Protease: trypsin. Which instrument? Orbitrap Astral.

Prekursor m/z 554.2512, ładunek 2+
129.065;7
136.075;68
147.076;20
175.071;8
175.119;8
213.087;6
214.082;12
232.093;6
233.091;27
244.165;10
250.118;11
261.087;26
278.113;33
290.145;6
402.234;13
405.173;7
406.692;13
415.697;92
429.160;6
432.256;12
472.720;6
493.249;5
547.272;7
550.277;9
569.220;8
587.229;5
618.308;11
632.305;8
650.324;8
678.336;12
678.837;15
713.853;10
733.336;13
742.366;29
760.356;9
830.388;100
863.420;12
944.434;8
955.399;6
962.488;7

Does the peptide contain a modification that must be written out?
No, none.

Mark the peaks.
m/z 244.17: y2 +PK
m/z 402.23: y4 +SA
m/z 618.31: y6 +TD
m/z 733.34: y7 +D
m/z 830.39: y8 +P
m/z 415.70: y8++
m/z 944.43: y9 +N
m/z 472.72: y9++
m/z 278.11: b2 +YN
m/z 406.69: y8-H2O++
m/z 261.09: b2-NH3
m/z 250.12: a2
m/z 213.09: internal-PD
m/z 429.16: internal-PDTD
m/z 587.23: internal-PDTDSA
m/z 136.08: imm. Y

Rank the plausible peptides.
{"YNPDTDSAPK": "firm"}

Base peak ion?
That's y8 at m/z 830.388, in other words the last 8 residues (PDTDSAPK), charge 1+.

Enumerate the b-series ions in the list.
b2.

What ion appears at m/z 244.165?
What appears at m/z 244.165 is y2, namely the last 2 residues (PK), charge 1+.

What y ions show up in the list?
y2, y4, y6, y7, y8 and y9.